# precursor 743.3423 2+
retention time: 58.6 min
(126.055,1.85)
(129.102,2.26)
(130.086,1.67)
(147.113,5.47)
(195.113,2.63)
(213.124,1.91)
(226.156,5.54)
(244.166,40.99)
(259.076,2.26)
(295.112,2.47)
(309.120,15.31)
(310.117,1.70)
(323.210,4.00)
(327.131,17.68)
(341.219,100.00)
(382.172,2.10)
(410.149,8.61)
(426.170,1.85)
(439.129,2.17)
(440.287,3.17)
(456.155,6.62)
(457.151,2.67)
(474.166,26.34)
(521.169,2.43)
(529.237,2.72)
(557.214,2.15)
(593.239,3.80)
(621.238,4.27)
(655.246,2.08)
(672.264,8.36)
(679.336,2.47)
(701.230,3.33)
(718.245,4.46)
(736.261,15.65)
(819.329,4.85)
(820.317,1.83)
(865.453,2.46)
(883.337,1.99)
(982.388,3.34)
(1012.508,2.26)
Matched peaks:
147.113  y1 +K
244.166  y2 +P
341.219  y3 +P
440.287  y4 +V
865.453  y7 +DFY
1012.508  y8 +F
327.131  b3 +[-17.0265]-QSQ
474.166  b4 +M[+15.9949]
621.238  b5 +F
736.261  b6 +D
883.337  b7 +F
129.102  y1-H2O
130.086  y1-NH3
226.156  y2-H2O
323.210  y3-H2O
309.120  b3-H2O
456.155  b4-H2O
672.264  b6-CH4SO
718.245  b6-H2O
819.329  b7-CH4SO
593.239  a5
195.113  internal PP
295.112  internal M[+15.9949]F
426.170  internal DFY
Possible identities:
  [-17.0265]-QSQM[+15.9949]FDFYVPPK 0.99
Modified residues: cyclisation to pyroglutamate on the N-terminus and oxidation on M4
Elemental formula: C70H96N14O20S
Monoisotopic mass: 1484.6646 Da
Mass error: +3.7 ppm
Precursor neutral mass: 1484.670 Da

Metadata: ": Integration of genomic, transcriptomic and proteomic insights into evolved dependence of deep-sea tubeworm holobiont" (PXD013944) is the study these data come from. Sample conditions: organism: Paraescarpia echinospica with endosymbiont; material: trophosome; setting: deep-sea cold seep. Digestion was done with trypsin. Instrument = LTQ Orbitrap.